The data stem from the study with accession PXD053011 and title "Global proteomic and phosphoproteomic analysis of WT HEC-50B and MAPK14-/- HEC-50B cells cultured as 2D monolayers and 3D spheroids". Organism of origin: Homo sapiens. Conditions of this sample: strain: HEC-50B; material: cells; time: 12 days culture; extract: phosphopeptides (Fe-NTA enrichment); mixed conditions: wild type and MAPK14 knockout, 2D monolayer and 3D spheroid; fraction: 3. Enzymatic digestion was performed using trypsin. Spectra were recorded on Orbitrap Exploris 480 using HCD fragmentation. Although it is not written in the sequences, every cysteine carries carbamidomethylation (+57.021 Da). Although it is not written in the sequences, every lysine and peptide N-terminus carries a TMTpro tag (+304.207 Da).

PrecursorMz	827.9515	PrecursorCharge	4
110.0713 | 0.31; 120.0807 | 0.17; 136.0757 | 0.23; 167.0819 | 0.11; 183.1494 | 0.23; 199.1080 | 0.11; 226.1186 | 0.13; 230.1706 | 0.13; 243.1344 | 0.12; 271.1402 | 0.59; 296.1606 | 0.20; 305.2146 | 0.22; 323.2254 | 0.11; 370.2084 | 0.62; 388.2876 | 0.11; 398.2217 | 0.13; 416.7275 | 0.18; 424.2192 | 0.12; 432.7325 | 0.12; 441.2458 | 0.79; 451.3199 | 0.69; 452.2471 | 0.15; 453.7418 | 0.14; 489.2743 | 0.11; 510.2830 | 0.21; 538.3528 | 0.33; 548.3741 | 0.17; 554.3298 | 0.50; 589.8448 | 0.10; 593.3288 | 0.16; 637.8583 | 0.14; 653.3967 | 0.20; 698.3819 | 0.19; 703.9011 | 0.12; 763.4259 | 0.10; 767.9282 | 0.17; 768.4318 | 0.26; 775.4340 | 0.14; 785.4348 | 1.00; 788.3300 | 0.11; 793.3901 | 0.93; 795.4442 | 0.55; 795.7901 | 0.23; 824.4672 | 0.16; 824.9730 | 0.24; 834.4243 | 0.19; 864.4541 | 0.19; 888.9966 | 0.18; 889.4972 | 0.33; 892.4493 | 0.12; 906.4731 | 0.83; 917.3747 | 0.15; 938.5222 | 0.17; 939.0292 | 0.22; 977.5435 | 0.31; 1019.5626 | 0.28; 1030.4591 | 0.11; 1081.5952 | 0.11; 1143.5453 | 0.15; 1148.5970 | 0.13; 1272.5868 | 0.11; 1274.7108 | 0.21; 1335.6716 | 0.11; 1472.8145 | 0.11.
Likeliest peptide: EETEIIEGEVVEIQIDRPATGTGSK
Chance of being right: 99%
Theoretical neutral mass: 3307.7644 Da; Bonds covered: 12 of 24; Source protein: RuvB-like 2 (RUVBL2, Q9Y230); Organism: Homo sapiens; Residues the ladder does not order: E1-E4, G8-V10, I15-D16, R17-G23
Explained peaks:
305.2146	tag ion
451.3199	y1
538.3528	y2
589.8448	y9(2+)
703.9011	y11(2+)
767.9282	y12(2+)
768.4318	y12(2+)+i
793.3901	b4
824.4672	y13(2+)
824.9730	y13(2+)+i
888.9966	y14(2+)
889.4972	y14(2+)+i
906.4731	b5
938.5222	y15(2+)
939.0292	y15(2+)+i
1019.5626	b6
1148.5970	b7